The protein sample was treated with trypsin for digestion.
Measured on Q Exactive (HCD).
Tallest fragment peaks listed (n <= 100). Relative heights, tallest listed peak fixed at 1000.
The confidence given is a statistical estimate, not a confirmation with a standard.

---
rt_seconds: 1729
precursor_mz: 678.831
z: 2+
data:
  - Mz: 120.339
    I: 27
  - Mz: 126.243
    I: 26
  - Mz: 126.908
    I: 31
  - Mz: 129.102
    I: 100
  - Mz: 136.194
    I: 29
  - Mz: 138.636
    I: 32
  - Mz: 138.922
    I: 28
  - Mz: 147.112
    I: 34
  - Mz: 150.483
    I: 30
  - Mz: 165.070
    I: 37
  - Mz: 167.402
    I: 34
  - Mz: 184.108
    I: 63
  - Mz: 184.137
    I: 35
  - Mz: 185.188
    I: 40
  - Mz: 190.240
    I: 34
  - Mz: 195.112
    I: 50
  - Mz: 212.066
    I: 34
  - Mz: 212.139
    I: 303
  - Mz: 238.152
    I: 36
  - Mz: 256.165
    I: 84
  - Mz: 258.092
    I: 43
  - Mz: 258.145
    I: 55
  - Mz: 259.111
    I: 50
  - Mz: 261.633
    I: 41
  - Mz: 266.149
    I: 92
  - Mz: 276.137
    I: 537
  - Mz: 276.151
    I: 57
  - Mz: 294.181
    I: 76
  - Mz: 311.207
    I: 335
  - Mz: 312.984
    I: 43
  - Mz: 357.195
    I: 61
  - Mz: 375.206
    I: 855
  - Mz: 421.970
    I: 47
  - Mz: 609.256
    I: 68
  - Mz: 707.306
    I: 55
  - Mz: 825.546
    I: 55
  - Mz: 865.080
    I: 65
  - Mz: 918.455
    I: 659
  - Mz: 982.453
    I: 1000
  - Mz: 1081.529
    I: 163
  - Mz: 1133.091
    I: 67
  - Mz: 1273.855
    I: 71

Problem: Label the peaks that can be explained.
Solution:
- 147.11: y1+ +K
- 276.15: y2+ +E
- 609.26: y5+ +M[+15.9949]AD
- 982.45: y8+ +PYL
- 1081.53: y9+ +V
- 276.14: b2+ +M[+15.9949]K
- 375.21: b3+ +V
- 129.10: y1-H2O+
- 258.15: y2-H2O+
- 918.46: y8-CH4SO+
- 212.14: b2-CH4SO+
- 259.11: b2-NH3+
- 311.21: b3-CH4SO+
- 357.20: b3-H2O+
- 707.31: PYLM[+15.9949]AD internal

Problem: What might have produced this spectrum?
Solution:
  M[+15.9949]KVPYLM[+15.9949]ADEK | confident, 99%

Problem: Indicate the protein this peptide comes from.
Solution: Light-harvesting protein (THSYN_31040, A0A2K8UIF9), residues 1 to 11.

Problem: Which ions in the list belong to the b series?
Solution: b2 and b3.

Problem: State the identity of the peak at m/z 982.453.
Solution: The m/z 982.453 peak is y8+, meaning the last 8 residues (PYLMADEK), charge 1+.